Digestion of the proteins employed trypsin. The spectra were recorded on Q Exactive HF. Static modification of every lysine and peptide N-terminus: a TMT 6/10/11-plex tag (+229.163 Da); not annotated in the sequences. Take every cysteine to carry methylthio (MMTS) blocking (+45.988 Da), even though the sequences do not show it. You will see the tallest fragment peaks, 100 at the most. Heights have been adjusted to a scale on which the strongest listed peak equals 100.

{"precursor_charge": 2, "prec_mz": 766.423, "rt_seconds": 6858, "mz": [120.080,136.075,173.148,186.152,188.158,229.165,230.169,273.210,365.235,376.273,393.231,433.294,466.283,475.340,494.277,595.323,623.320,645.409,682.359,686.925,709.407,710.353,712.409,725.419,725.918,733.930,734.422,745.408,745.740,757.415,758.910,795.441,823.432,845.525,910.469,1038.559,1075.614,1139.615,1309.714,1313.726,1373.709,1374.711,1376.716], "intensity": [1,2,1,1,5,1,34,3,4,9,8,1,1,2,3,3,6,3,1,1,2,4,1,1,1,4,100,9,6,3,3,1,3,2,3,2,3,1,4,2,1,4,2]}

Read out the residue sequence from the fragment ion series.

A precursor at m/z 766.423 with charge 2+ means a neutral mass of 1530.831 Da.

The y-ion series, read from the C-terminus, with a start of 19.018 (water plus a proton):
y1 376.273: +357.255 = K(+229.16)
y2 475.340: +99.067 = V
y4 709.407: +234.067 = maybe M(+15.99) + S; order not shown
y ion 1038.559: +329.152 = residues left unassigned
y ion 1139.615: +101.056 = T
How far from the last y ion to MH+? 392.22 = Y with the terminal +229.16

b series | from N-terminus | start H+ (1.007):
b1 393.231: +392.224 = Y with the terminal +229.16
b2 494.277: +101.046 = T
b3 623.320: +129.043 = E
b4 710.353: +87.033 = S
b5 823.432: +113.079 = L/I
b6 910.469: +87.037 = S
From the last b ion up to MH+ less water: 603.36 = residues left unassigned

From b 910.469, y 475.340 and the neutral mass: 147.04 = M(+15.99)

The matched sequence, YTESISM(+15.99)VK, has a theoretical mass of 1530.837 Da. The mass differences alone cannot distinguish L from I.

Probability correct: 0.99
Identified fragments:
* 376.273 = y1+ +K
* 475.340 = y2+ +V
* 709.407 = y4+ +SM(+15.99)
* 1038.559 = y7+ +ESI
* 1139.615 = y8+ +T
* 393.231 = b1+ +Y
* 494.277 = b2+ +T
* 623.320 = b3+ +E
* 710.353 = b4+ +S
* 823.432 = b5+ +I
* 910.469 = b6+ +S
* 645.409 = y4-CH4SO+
* 845.525 = y6-CH4SO+
* 1075.614 = y8-CH4SO+
* 365.235 = a1+
* 466.283 = a2+
* 595.323 = a3+
* 682.359 = a4+
* 795.441 = a5+
* 734.422 = parent-CH4SO++
* 757.415 = parent-H2O++
* 136.075 = Y immonium
* 230.169 = intact tag